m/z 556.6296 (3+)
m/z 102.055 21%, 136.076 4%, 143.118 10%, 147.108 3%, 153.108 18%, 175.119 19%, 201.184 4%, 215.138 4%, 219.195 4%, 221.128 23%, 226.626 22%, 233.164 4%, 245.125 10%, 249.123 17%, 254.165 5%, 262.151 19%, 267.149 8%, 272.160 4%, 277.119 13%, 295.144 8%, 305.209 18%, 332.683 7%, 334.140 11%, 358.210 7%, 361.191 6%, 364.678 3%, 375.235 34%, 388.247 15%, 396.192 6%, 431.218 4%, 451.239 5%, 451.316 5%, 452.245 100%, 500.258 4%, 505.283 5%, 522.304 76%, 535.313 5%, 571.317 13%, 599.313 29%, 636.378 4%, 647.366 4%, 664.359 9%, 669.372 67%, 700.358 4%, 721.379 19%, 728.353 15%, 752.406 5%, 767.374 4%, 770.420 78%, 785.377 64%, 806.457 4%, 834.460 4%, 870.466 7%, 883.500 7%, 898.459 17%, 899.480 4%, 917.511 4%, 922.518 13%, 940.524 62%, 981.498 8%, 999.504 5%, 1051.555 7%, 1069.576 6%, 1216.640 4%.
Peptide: [+304.2054]-M[+15.9949]FEGLTFFLSR [0.99]
Monoisotopic mass: 1666.8696 Da
Mass error: -1.6 ppm
Matched intensity: 83%
Precursor neutral mass: 1666.867 Da
Residues whose order the peaks leave open: none
Peaks accounted for:
immonium E: 102.06
y1+: 175.12
internal LT: 215.14
internal TF-CO: 221.13
y2-NH3+: 245.13
internal TF: 249.12
y2+: 262.15
internal FF-CO: 267.15
internal GLT: 272.16
internal FE: 277.12
internal FF: 295.14
internal FEG: 334.14
y3-NH3+: 358.21
y3+: 375.24
internal TFF: 396.19
b1+: 452.25
y4-NH3+: 505.28
y4+: 522.30
a2+: 571.32
b2+: 599.31
b3-CH4SO+: 664.36
y5+: 669.37
a3+: 700.36
b4-CH4SO+: 721.38
b3+: 728.35
y6-H2O+: 752.41
b4-H2O+: 767.37
y6+: 770.42
b4+: 785.38
b5-CH4SO+: 834.46
a5+: 870.47
y7+: 883.50
b5+: 898.46
y8-H2O+: 922.52
y8+: 940.52
b6-H2O+: 981.50
b6+: 999.50
y9-H2O+: 1051.56
y9+: 1069.58
y10+: 1216.64

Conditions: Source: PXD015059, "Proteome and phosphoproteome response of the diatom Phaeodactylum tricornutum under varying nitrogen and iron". The material is from Phaeodactylum tricornutum. Recorded for this sample: material: cells. Proteins were digested with trypsin. Data were collected on LTQ Orbitrap Velos.